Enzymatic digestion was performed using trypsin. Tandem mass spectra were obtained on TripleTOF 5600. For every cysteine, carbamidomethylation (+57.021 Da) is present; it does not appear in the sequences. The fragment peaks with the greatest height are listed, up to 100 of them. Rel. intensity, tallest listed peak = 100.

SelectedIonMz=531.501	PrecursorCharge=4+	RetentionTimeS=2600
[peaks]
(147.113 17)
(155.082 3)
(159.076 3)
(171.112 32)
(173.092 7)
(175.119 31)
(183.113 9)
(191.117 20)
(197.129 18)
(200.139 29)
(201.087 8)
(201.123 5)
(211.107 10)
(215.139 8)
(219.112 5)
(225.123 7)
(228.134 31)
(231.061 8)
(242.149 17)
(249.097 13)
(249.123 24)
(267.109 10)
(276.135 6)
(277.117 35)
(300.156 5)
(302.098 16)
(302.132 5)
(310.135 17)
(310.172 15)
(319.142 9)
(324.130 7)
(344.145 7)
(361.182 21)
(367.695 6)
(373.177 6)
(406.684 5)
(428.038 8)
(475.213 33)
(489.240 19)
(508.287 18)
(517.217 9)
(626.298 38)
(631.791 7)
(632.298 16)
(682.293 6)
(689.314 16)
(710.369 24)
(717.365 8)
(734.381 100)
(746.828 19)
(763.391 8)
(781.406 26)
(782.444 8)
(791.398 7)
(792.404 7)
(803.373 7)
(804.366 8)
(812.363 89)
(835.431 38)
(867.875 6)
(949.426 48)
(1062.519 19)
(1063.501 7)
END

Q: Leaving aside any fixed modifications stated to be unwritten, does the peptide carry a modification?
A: No, none.

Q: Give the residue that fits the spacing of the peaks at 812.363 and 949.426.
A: Observed difference: 137.063. Matching residue: histidine (H). Residue mass: 137.059.

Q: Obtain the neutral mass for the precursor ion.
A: 2121.975 Da; that is (m/z − 1.00728) times 4.

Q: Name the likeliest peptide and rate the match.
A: IGAFEIDDAELHGEHQGER (0.99)

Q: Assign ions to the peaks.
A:
- 812.363: y7
- 949.426: y8
- 626.298: y5
- 475.213: y8++
- 171.112: b2
- 175.119: y1
- 361.182: y3
- 746.828: y13++
- 1062.519: y9
- 489.240: y4
- 242.149: b3
- 302.098: int. DDA
- 689.314: y12++
- 631.791: y11++
- 803.373: y14++
- 344.145: int. IDD
- 867.875: y15++
- 276.135: int. GAF
- 406.684: y7++
Probably mixed in: EHGPNFEATAEVYK (3+, m/z 531.25): y1 147.113, b2 267.109, b3 324.130, b6 682.293, y6 710.369, y7 781.406